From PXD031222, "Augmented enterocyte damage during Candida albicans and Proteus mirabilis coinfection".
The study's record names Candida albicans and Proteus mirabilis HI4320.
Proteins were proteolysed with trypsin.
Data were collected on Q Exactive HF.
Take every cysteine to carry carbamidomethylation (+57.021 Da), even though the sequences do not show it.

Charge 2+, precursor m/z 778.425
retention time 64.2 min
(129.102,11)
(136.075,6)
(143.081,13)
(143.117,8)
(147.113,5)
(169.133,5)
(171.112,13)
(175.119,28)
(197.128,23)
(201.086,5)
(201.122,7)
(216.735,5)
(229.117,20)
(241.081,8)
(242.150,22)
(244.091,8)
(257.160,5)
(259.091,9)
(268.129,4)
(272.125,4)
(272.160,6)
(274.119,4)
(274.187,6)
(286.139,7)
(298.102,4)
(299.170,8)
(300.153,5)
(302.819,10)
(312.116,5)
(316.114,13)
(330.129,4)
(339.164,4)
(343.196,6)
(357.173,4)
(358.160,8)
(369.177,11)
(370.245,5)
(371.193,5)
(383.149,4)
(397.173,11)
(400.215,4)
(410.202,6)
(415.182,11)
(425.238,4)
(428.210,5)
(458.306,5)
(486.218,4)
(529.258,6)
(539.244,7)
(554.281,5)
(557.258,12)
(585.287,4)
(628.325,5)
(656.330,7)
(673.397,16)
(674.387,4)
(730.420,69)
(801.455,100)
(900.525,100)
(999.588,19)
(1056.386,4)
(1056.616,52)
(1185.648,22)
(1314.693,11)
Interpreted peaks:
  175.12 y1
  274.19 y2
  458.31 y4
  673.40 y7
  730.42 y8
  801.46 y9
  900.53 y10
  999.59 y11
  1056.62 y12
  1185.65 y13
  1314.69 y14
  143.08 b2
  242.15 b3
  371.19 b4
  557.26 b6
  656.33 b7
  257.16 y2-NH3
  370.25 y3-NH3
  539.24 b6-H2O
  343.20 a4
  529.26 a6
  628.33 a7
  143.12 internal AV-CO
  171.11 internal AV
  201.12 internal VE-CO
  229.12 internal VE
  241.08 internal EE-H2O
  259.09 internal EE
  268.13 internal EGV-H2O
  286.14 internal EGV
  298.10 internal EEG-H2O
  300.15 internal AVE
  316.11 internal EEG
  358.16 internal VEE
  415.18 internal VEEG
Putative peptide: AAVEEGVVAGGGTALVR (99%)
PTMs: none
Source protein: Chaperonin GroEL (groEL, B4EXE2)
Position in protein: 405-421